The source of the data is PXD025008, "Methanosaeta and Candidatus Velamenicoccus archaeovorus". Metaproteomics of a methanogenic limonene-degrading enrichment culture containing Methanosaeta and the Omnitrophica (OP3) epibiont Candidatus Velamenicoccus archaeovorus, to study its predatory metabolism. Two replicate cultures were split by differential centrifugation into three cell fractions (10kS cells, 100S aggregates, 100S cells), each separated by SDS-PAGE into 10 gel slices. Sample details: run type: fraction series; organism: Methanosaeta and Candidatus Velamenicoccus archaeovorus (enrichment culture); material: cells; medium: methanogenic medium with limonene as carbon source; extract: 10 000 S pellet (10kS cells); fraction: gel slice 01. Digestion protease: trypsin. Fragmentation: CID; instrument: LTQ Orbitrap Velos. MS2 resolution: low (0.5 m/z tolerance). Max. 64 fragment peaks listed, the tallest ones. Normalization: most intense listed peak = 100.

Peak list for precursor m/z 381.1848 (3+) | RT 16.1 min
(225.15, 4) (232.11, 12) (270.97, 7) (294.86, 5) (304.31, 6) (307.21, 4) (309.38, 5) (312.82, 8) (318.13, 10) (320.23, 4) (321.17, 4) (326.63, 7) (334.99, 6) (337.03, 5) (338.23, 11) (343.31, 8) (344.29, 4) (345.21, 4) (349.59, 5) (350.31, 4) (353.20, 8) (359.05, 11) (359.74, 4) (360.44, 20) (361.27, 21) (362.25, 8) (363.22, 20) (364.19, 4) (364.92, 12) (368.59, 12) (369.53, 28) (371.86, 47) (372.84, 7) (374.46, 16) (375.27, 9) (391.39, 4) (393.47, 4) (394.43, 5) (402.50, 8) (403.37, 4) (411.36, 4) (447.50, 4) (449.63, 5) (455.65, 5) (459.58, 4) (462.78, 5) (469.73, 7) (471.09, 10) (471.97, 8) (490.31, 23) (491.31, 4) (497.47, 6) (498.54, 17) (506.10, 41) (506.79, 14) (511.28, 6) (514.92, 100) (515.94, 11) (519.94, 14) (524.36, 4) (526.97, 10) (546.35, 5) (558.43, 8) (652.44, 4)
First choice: LSHWQEEGR (very high)
Mass error: +1.2 ppm; Share of listed intensity explained: 26%; Bonds covered: 6 of 8; Neutral mass: 1140.533 Da; Order not shown by the fragments: S2-H3, G8-R9
Interpreted peaks: 232.11 (y2); 361.27 (y3); 490.31 (y4); 514.92 (y8++); 338.23 (b3); 524.36 (b4); 652.44 (b5); 491.31 (y4 iso1)